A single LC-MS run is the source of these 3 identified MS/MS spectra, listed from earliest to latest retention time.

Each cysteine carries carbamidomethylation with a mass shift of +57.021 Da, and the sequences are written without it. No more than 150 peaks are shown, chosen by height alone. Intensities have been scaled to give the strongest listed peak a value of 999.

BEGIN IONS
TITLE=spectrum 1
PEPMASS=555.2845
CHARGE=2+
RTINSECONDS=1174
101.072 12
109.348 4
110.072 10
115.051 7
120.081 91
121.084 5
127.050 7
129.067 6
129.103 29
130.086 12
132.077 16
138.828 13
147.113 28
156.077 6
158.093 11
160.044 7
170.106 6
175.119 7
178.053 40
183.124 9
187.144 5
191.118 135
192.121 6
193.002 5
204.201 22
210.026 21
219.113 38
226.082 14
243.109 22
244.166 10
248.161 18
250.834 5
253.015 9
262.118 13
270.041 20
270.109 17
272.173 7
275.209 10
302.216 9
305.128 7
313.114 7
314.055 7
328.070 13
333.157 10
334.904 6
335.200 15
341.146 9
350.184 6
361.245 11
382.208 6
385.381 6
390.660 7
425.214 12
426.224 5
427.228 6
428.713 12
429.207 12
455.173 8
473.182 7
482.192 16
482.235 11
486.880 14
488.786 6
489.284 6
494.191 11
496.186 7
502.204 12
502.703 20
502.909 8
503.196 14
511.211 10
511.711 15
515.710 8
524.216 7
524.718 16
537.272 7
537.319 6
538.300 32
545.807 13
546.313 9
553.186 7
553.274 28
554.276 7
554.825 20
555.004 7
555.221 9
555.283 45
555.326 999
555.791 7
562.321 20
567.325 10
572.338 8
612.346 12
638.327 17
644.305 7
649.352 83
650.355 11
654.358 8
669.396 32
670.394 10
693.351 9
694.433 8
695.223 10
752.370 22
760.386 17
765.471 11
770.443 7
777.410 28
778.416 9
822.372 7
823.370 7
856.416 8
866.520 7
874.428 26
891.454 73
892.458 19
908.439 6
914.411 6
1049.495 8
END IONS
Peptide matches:
1) AFNQSSNLTK (0.99)
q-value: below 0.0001
Labelled peaks:
191.118,a2
120.081,Imm-F
649.352,y6
891.454,y8
555.283,p++
219.113,b2
129.103,y1-H2O
777.410,y7
147.113,y1
874.428,y8-NH3
562.321,y5
892.458,y8 isotope
248.161,y2
760.386,y7-NH3
101.072,Imm-Q
130.086,y1-NH3
650.355,y6 isotope
361.245,y3
333.157,b3
778.416,y7 isotope
192.121,a2 isotope
121.084,Imm-F isotope

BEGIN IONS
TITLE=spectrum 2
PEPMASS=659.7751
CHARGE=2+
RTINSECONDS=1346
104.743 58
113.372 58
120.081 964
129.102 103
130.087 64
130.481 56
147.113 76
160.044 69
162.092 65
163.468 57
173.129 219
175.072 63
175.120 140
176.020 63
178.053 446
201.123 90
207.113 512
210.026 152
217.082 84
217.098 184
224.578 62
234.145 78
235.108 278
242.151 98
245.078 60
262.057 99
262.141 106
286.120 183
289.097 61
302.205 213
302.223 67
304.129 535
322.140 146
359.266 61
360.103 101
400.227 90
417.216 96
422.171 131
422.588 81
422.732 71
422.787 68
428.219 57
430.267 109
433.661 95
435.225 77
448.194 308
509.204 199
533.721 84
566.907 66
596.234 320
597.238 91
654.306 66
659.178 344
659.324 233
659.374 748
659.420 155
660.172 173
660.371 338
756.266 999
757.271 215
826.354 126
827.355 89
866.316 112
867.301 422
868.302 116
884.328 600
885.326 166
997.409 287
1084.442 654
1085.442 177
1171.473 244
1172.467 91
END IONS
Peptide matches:
1) FSSLQCSSCDK (0.99)
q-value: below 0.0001
Labelled peaks:
756.266,y6
120.081,Imm-F
1084.442,y9
884.328,y7
304.129,b3-H2O
207.113,a2
867.301,y7-NH3
596.234,y5
997.409,y8
235.108,b2
1171.473,y10
173.129,int SL-CO
757.271,y6 isotope
509.204,y4
217.098,b2-H2O
1085.442,y9 isotope
885.326,y7 isotope
322.140,b3
422.171,y3
868.302,y7-NH3 isotope
866.316,y7-H2O
262.141,y2
129.102,y1-H2O
242.151,int LQ
417.216,b4-H2O
433.661,y7-H2O++
597.238,y5 isotope
1172.467,y10 isotope
201.123,int SL
533.721,y9-H2O++
435.225,b4
147.113,y1
130.087,y1-NH3
175.072,int SS
289.097,int QC

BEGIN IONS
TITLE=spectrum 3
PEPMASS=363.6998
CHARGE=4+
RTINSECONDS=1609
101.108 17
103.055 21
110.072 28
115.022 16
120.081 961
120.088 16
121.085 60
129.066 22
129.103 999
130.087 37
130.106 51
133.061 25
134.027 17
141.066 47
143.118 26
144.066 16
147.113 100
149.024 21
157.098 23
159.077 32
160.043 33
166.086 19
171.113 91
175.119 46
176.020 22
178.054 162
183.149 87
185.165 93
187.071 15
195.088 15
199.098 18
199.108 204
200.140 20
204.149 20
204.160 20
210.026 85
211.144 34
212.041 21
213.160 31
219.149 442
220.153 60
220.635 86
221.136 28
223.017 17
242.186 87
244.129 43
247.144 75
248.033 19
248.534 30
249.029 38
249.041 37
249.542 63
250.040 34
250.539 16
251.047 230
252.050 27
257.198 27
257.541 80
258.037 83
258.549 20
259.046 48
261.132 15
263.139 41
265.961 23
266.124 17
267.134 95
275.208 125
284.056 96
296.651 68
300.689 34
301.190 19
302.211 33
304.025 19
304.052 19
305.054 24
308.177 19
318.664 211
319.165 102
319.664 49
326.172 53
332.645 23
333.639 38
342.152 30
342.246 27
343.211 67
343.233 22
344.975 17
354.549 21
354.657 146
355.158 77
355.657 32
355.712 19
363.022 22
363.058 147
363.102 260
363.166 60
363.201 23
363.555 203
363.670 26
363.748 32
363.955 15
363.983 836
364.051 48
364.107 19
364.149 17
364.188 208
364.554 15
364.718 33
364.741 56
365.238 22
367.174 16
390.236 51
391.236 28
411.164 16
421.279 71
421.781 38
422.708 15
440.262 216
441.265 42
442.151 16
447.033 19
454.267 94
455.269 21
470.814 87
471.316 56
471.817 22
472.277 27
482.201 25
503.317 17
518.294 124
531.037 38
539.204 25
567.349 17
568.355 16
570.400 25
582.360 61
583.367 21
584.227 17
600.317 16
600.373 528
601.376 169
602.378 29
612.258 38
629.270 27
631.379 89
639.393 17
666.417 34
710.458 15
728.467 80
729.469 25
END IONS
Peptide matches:
1) ADTGHAFLAKPPAR (0.90)
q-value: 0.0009
Labelled peaks:
120.081,Imm-F
440.262,y4
220.635,y4++
343.211,y3
121.085,Imm-F isotope
175.119,y1
441.265,y4 isotope
159.077,a2
110.072,Imm-H
221.136,y4++ isotope
482.201,b5
639.393,y6
101.108,Imm-K
187.071,b2

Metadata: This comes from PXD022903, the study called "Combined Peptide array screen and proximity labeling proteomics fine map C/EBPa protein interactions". Source species: Homo sapiens. Sample conditions: strain: NB4; material: cells; extract: neutravidin pulldown of biotinylated proteins; method: BioID, label-free DDA, Q Exactive HF-X. Peptides were generated by digestion with trypsin. Fragmentation method: HCD.